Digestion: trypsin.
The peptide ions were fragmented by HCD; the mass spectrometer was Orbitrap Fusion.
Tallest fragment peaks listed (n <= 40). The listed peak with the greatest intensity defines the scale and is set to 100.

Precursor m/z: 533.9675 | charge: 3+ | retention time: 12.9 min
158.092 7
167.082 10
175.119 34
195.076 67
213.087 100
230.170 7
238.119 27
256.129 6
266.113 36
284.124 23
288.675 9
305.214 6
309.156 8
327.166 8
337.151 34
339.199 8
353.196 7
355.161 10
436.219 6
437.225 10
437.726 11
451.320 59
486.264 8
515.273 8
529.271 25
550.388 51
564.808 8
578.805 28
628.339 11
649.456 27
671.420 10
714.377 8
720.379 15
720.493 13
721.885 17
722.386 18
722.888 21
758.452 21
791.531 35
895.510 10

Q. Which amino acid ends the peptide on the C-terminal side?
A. Residue: arginine (R).

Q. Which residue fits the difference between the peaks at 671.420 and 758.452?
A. Measured gap 87.032 versus residue mass 87.032: a match to serine (S).

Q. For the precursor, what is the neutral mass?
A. The m/z less the proton mass (1.00728), all multiplied by 3, is 1598.881 Da.

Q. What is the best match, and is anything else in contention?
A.
* (+304.21)-RDEHSGAVVVAR	firm

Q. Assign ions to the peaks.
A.
m/z 175.12: y1+
m/z 671.42: y7+
m/z 758.45: y8+
m/z 895.51: y9+
m/z 288.68: b2++
m/z 353.20: b3++
m/z 529.27: b7++
m/z 578.81: b8++
m/z 628.34: b9++
m/z 158.09: y1-NH3+
m/z 305.21: intact tag

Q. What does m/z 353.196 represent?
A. That's b3++ at m/z 353.196, in other words the first 3 residues (RDE), charge 2+.

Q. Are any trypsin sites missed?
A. No cut occurred after R1, so the count is 1.